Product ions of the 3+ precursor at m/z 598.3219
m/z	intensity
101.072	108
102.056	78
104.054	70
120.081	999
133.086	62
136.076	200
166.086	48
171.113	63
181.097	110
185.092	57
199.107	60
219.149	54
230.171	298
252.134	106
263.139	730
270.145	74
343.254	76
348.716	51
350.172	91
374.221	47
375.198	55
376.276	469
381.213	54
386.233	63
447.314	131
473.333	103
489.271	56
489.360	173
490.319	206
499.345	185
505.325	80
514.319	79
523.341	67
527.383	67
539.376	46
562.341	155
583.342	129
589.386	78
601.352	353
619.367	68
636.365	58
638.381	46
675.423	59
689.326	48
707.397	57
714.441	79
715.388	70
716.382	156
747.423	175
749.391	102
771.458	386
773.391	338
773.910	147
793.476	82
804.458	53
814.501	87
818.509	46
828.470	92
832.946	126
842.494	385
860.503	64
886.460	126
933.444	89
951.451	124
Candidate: [TMT6plex]-VGGASLGAPTAFGQSPF
Estimated confidence: confident
Not ruled out: none
Modifications: a TMT 6/10/11-plex tag on the N-terminus
Monoisotopic mass: 1791.9358 Da
Precursor error: +4.5 ppm
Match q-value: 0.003
Taxon: Rattus norvegicus
Neutral mass: 1791.944 Da
Termini: one end was not made by the enzyme
Identified fragments: 101.072 = imm Q, 120.081 = imm F, 166.086 = y1, 230.171 = cleaved tag, 252.134 = APT-H2O internal, 263.139 = y2, 270.145 = APT internal, 350.172 = y3, 514.319 = b4, 583.342 = b5-H2O, 601.352 = b5, 714.441 = b6, 771.458 = b7, 814.501 = a8, 842.494 = b8, 933.444 = y9-H2O, 951.451 = y9

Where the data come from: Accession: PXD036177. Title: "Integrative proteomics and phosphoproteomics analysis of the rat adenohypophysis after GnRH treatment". The biological source of the sample is Rattus norvegicus. The sample: material: adenohypophysis; multiplexed conditions: negative control and GnRH (gonadorelin) treated. Protease used: trypsin. Setup: Q Exactive HF, HCD.